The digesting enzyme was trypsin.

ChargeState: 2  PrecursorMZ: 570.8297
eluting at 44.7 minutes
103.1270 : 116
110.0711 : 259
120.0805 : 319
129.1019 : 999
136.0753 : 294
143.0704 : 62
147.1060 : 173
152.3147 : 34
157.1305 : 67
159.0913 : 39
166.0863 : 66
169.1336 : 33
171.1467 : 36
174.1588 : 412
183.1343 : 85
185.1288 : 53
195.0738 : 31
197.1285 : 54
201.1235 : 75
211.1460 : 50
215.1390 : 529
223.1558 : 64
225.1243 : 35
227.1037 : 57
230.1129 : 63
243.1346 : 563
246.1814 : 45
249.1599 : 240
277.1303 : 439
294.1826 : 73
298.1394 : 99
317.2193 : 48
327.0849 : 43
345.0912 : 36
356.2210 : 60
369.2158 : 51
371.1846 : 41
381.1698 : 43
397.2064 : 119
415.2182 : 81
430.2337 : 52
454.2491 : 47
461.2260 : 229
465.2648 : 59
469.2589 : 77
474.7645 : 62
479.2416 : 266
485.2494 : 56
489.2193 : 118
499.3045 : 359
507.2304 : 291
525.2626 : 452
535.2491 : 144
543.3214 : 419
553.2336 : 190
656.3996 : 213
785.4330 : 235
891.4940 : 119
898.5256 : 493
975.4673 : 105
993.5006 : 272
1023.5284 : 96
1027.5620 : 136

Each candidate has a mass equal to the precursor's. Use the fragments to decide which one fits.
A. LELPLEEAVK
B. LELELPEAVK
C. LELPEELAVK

B
b and y ion matches: 7 for A, 9 for B and 7 for C.

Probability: 0.99
Assigned peaks: 246.1814 y2, 317.2193 y3, 543.3214 y5, 656.3996 y6, 785.4330 y7, 898.5256 y8, 1027.5620 y9, 243.1346 b2, 356.2210 b3, 129.1019 y1-H2O, 225.1243 b2-H2O, 215.1390 a2, 298.1394 int. PEA, 397.2064 int. PEAV